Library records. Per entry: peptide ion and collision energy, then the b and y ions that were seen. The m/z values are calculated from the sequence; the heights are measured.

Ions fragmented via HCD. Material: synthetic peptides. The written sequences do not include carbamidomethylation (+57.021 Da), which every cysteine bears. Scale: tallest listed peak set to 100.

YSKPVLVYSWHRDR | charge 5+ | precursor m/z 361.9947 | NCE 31
175.119 49 y1
223.627 2 y3(2+)
251.103 4 b2
286.144 2 y6(3+)
290.146 8 y2
292.157 24 y4(2+)
385.196 22 y5(2+)
394.239 3 b7(2+)
428.712 67 y6(2+)
446.247 2 y3
510.244 100 y7(2+)
559.778 38 y8(2+)
575.319 7 b5
583.306 3 y4
616.320 11 y9(2+)
665.854 4 y10(2+)
688.403 7 b6
856.417 2 y6

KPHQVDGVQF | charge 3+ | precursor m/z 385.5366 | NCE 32
166.086 100 y1
226.155 14 b2
353.188 7 b6(2+)
381.698 22 b7(2+)
491.272 6 b4
590.341 7 b5
705.368 7 b6
762.389 60 b7

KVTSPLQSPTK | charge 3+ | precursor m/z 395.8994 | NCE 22
147.113 6 y1
173.110 2 y3(2+)
216.626 5 y4(2+)
228.171 1 b2
257.155 37 b5(2+)
280.656 6 y5(2+)
313.697 8 b6(2+)
329.218 3 b3
345.213 27 y3
377.727 5 b7(2+)
385.724 13 y7(2+)
416.250 63 b4
421.243 2 b8(2+)
429.240 2 y8(2+)
432.245 69 y4
479.764 3 y9(2+)
513.303 74 b5
520.293 1 b10(2+)
560.304 100 y5
626.387 30 b6
673.388 9 y6
754.446 3 b7
770.441 2 y7
857.473 1 y8